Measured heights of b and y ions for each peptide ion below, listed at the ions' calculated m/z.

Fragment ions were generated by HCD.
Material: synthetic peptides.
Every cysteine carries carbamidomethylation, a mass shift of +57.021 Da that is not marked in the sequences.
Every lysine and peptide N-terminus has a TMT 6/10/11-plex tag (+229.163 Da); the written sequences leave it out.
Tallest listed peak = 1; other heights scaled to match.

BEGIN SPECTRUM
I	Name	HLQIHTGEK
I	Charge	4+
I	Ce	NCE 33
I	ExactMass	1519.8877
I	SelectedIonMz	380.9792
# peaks
184.118 (0.26) (b(1)²⁺)
286.843 (0.18) (b(5)³⁺)
304.690 (0.36) (b(3)²⁺)
320.526 (0.06) (b(6)³⁺)
361.232 (0.05) (b(4)²⁺)
367.229 (0.98) (b(1))
376.276 (1.00) (y(1))
400.727 (0.11) (y(5)²⁺)
429.761 (0.12) (b(5)²⁺)
480.313 (0.26) (b(2))
505.318 (0.46) (y(2))
562.340 (0.73) (y(3))
608.372 (0.41) (b(3))
663.387 (0.20) (y(4))
721.456 (0.34) (b(4))
800.446 (0.05) (y(5))
END SPECTRUM

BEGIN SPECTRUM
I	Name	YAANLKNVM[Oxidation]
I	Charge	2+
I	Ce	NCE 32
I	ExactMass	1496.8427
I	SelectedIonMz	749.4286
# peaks
166.053 (0.03) (y(1))
265.122 (0.02) (y(2))
393.234 (0.32) (b(1))
464.271 (0.24) (b(2))
535.308 (0.18) (b(3))
560.350 (0.40) (b(6)²⁺)
617.371 (1.00) (b(7)²⁺)
649.351 (0.27) (b(4))
666.906 (0.99) (b(8)²⁺)
736.422 (0.06) (y(4))
762.435 (0.20) (b(5))
849.507 (0.03) (y(5))
963.549 (0.10) (y(6))
1034.587 (0.07) (y(7))
1105.624 (0.12) (y(8))
1233.736 (0.04) (b(7))
END SPECTRUM

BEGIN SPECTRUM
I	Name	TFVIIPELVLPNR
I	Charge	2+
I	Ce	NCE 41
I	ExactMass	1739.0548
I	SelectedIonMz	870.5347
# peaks
175.119 (0.29) (y(1))
289.162 (0.02) (y(2))
331.218 (0.57) (b(1))
386.215 (0.33) (y(3))
478.286 (0.76) (b(2))
499.299 (0.13) (y(4))
577.355 (1.00) (b(3))
598.367 (0.06) (y(5))
690.439 (0.78) (b(4))
711.451 (0.25) (y(6))
803.523 (0.44) (b(5))
840.494 (0.03) (y(7))
937.547 (0.42) (y(8))
1029.618 (0.10) (b(7))
1050.631 (0.14) (y(9))
1142.702 (0.02) (b(8))
1163.715 (0.16) (y(10))
1241.771 (0.01) (b(9))
1262.783 (0.09) (y(11))
1409.851 (0.10) (y(12))
1565.950 (0.02) (b(12))
END SPECTRUM

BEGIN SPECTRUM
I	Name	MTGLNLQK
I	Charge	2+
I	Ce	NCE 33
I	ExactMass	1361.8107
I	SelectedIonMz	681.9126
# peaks
361.211 (0.91) (b(1))
376.276 (0.89) (y(1))
462.258 (0.42) (b(2))
504.334 (0.64) (y(2))
519.280 (0.36) (b(3))
617.418 (0.40) (y(3))
632.364 (0.47) (b(4))
731.461 (0.59) (y(4))
746.407 (0.72) (b(5))
844.545 (0.16) (y(5))
859.491 (0.50) (b(6))
901.567 (0.51) (y(6))
987.549 (0.46) (b(7))
1002.615 (1.00) (y(7))
END SPECTRUM